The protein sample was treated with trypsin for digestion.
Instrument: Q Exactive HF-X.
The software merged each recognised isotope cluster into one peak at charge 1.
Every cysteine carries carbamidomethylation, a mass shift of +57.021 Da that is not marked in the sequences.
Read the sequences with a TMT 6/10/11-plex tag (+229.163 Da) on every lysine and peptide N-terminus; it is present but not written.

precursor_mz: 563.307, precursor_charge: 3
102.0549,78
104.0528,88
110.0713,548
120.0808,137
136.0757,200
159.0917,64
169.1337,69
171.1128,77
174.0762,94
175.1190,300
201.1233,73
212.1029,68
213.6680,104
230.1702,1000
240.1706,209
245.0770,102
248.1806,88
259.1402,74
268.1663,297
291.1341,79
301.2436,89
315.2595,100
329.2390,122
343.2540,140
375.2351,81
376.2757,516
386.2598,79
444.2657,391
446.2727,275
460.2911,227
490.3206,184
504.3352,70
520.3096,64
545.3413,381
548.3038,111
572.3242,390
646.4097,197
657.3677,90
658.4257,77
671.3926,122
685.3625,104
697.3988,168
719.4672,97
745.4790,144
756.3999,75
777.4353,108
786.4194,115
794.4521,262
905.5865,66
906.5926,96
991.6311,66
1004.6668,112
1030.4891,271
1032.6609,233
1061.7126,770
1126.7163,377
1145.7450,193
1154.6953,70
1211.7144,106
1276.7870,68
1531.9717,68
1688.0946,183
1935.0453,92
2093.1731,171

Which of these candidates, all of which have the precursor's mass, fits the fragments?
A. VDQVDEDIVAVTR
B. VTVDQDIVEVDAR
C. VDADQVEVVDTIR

A; VDQVDEDIVAVTR.

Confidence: near certain, 99%
Fragment matches:
- 102.0549: Imm-E
- 175.1190: y1
- 230.1702: intact tag
- 259.1402: y2-NH3
- 301.2436: a1
- 329.2390: b1
- 375.2351: y3
- 444.2657: b2
- 446.2727: y4
- 545.3413: y5
- 572.3242: b3
- 658.4257: y6
- 671.3926: b4
- 786.4194: b5
- 1030.4891: b7